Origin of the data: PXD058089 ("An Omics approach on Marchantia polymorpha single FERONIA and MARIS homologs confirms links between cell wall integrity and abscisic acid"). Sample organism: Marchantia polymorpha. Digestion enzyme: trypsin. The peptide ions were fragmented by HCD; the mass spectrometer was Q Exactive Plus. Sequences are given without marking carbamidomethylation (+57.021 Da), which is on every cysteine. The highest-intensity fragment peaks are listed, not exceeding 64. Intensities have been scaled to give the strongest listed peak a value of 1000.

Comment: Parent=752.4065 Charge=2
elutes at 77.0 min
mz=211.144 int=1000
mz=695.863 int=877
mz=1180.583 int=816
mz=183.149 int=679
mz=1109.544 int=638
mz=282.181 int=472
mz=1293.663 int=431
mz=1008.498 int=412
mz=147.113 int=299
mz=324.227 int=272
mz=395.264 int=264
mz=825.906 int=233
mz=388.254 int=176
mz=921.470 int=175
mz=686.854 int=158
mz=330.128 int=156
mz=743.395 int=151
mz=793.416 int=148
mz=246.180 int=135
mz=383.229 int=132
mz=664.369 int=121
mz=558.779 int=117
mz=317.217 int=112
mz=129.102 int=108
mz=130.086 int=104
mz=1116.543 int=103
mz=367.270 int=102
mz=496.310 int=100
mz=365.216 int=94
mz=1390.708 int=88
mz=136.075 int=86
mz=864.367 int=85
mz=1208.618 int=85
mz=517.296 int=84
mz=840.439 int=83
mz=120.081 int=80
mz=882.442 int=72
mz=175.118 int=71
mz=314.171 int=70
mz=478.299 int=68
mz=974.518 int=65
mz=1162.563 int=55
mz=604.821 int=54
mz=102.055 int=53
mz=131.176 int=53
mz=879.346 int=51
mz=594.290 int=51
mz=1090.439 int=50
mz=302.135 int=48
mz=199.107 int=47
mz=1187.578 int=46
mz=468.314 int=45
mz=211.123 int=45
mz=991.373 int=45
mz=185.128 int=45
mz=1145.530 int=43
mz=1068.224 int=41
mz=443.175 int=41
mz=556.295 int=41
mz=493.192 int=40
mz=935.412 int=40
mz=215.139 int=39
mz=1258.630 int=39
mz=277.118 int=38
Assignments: 147.113: y1 +K; 246.180: y2 +V; 317.217: y3 +A; 388.254: y4 +A; 517.296: y5 +E; 664.369: y6 +F; 921.470: y8 +QE; 1008.498: y9 +S; 1109.544: y10 +T; 1180.583: y11 +A; 1293.663: y12 +L; 1390.708: y13 +P; 695.863: y13(2+); 211.144: b2 +LP; 324.227: b3 +L; 395.264: b4 +A; 496.310: b5 +T; 840.439: b8 +SQE; 1116.543: b10 +FE; 1258.630: b12 +AA; 129.102: y1-18; 130.086: y1-17; 1162.563: y11-18; 686.854: y13-18(2+); 478.299: b5-18; 183.149: a2; 367.270: a4; 468.314: a5; 743.395: p-18(2+); 185.128: internal-LA; 277.118: internal-EF; 282.181: internal-PLA; 383.229: internal-PLAT; 102.055: imm(E); 120.081: imm(F)
Top hit: LPLATSQEFEAAVK
Confidence in the match: 0.99
Elemental formula: C68H110N16O22; Monoisotopic mass: 1502.7981 Da; Share of listed intensity explained: 81%; Cleavages seen: 12 of 13; Neutral mass: 1502.798 Da; Order taken from the database: Q7-E8